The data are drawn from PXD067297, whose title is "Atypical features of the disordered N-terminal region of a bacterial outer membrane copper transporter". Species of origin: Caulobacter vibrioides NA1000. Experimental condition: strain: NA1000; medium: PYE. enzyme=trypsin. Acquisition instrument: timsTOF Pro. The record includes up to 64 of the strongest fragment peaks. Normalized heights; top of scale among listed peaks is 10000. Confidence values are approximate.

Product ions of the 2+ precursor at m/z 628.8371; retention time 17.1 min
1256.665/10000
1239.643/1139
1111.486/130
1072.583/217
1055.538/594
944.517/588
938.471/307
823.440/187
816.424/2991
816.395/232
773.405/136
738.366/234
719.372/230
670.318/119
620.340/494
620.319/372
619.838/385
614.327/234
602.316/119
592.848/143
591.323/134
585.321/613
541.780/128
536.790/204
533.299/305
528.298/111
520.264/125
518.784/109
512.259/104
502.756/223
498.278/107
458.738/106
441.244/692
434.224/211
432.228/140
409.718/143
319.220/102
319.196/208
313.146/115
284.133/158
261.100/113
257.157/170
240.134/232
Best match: SPQKPWVDTAK
Confidence: 99%
Not ruled out: none
Mods: none
Monoisotopic mass: 1255.6561 Da
Precursor error: +2.8 ppm
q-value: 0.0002
From protein: Glucan 1,4-beta-glucosidase (CCNA_00839, A0A0H3C7X7)
Position in protein: 107-117
Precursor neutral mass: 1255.660 Da
Annotation:
313.15	b3
319.20	y3
434.22	y4
441.24	b4
520.26	b9^2+
533.30	y5
536.79	y9^2+
585.32	y10^2+
619.84	prec-H2O^2+
620.32	prec-NH3^2+
620.34	prec-H2O^2+ isotope
670.32	internal PWVDTA
719.37	y6
816.42	y7
823.44	b7
938.47	b8
944.52	y8
1055.54	y9-NH3
1072.58	y9
1256.67	prec